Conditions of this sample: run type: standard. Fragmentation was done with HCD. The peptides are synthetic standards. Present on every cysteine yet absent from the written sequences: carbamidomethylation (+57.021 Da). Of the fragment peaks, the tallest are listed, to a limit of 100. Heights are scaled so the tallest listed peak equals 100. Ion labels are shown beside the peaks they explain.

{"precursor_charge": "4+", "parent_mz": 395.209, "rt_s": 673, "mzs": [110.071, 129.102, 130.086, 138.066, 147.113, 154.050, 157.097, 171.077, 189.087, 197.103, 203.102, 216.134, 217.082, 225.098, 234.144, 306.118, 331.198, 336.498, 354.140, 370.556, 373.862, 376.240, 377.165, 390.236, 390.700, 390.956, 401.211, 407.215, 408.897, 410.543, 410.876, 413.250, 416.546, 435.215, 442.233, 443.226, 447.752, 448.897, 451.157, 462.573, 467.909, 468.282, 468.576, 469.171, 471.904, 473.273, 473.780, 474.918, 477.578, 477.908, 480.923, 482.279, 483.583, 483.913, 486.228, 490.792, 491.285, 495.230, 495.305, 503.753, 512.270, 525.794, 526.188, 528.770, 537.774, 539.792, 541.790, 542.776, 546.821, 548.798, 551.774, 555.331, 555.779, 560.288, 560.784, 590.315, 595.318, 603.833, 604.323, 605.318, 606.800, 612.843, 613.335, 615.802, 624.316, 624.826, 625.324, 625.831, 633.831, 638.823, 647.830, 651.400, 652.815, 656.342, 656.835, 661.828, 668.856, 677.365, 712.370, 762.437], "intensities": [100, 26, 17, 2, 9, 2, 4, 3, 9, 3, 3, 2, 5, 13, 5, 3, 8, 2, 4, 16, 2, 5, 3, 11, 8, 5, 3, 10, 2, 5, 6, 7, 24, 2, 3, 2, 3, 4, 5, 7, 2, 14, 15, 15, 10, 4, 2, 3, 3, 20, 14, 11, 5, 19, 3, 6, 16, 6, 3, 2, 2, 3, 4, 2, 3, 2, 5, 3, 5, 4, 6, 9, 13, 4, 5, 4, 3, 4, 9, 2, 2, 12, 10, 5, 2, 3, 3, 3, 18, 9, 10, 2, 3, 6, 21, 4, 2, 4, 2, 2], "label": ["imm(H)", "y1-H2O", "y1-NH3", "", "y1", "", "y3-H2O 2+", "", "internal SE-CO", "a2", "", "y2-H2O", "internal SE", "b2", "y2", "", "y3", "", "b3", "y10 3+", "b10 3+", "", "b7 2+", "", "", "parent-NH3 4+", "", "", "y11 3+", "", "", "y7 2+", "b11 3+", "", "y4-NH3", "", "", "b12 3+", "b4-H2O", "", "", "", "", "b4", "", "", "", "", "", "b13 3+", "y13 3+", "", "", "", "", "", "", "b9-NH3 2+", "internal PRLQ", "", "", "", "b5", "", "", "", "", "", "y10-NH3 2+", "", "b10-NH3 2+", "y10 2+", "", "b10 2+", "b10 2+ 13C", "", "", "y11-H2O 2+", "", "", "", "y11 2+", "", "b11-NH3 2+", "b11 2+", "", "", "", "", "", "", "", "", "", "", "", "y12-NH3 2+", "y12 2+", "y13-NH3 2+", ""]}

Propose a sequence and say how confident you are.
#1 HSEDGARPRLQPSK (confident, 99%)

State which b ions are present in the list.
b2, b3, b4, b5, b7, b10, b11, b12 and b13.

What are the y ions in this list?
y1, y2, y3, y7, y10, y11, y12 and y13.